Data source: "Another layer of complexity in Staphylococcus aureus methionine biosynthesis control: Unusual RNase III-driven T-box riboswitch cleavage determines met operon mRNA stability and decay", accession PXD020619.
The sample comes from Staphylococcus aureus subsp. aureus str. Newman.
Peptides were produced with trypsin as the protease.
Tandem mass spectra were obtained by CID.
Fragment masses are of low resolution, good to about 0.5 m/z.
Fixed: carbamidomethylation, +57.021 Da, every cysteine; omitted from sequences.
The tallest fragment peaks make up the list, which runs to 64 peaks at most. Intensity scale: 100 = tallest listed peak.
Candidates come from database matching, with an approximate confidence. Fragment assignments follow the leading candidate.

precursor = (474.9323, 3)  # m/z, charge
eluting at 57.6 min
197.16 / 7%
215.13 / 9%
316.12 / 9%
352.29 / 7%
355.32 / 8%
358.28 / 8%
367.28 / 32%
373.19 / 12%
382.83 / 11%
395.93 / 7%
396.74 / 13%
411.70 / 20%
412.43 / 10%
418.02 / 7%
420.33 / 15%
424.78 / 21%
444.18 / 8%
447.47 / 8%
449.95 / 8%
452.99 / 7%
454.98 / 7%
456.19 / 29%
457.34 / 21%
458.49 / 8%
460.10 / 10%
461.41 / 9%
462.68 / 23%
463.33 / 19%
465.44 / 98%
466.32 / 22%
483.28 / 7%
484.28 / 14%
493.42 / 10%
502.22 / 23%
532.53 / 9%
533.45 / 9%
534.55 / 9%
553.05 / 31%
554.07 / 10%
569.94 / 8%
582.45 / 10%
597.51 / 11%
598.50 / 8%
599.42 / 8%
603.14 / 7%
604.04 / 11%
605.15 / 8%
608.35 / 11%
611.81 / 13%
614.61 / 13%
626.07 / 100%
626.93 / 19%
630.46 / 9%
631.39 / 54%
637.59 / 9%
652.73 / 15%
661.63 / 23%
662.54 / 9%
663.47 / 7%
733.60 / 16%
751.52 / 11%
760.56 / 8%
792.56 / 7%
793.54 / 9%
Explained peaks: 355.32 is y3, 396.74 is b7^2, 420.33 is b4, 484.28 is y4, 502.22 is y8^2, 608.35 is y10^2, 626.07 is b11-18^2, 631.39 is y5, 760.56 is y6, 792.56 is b7
Top candidate: AK(+8)VINEEFEISK(+8) (99%)
Modifications: a heavy SILAC label on K2 and a heavy SILAC label on K12
Formula: C51[13C]12H103N11[15N]4O21
Precursor error: +1.0 ppm
Matched intensity: 25%
Bonds covered: 6 of 11
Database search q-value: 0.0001
Protein: Probable malate:quinone oxidoreductase 2 (mqo2, P65424)
Protein positions: 80-91
Neutral mass: 1421.775 Da
Stretches of unproven order: A1-K2, V3-I4, N5-E6, I10-K12